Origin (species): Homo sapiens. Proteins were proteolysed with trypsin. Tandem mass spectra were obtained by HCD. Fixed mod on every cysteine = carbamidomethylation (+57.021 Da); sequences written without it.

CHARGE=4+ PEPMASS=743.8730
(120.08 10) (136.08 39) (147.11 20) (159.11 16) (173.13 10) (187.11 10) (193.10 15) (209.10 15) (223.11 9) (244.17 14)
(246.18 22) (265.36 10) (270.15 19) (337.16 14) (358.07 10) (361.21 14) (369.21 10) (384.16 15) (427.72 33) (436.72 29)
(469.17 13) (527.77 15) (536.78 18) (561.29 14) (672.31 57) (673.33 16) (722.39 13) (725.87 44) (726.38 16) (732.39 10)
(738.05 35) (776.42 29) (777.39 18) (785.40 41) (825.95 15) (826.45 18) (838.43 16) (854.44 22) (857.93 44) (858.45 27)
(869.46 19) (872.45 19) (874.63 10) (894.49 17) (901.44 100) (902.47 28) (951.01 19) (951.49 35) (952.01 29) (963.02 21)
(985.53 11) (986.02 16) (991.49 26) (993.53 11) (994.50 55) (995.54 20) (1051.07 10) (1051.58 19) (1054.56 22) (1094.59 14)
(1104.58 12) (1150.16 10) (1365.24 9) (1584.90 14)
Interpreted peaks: 147.11 y1 +K, 246.18 y2 +V, 361.21 y3 +D, 725.87 y14++, 857.93 y16++ +YT, 901.44 y17++ +S, 994.50 y19++ +SV, 209.10 b2 +AH, 672.31 b6, 785.40 b7 +I, 436.72 b8++ +S, 536.78 b10++ +LS, 427.72 b8-H2O++, 527.77 b10-H2O++, 159.11 internal-SV-CO, 187.11 internal-SV, 120.08 F immonium, 136.08 Y immonium
Ranked matches:
  AHTSFQISLSVSYTGSRSASNM[+15.9949]AIVDVK, probability 0.90
Modifications: oxidation on M22
Formula: C127H206N36O44S
Calculated monoisotopic mass: 2971.4709 Da
Matched intensity: 43%
From protein: Alpha-2-macroglobulin (A2M, P01023)
Protein positions: 1357-1384
Precursor neutral mass: 2971.463 Da
Residues whose order the peaks leave open: A1-H2, T3-Q6, Y13-T14, G15-V25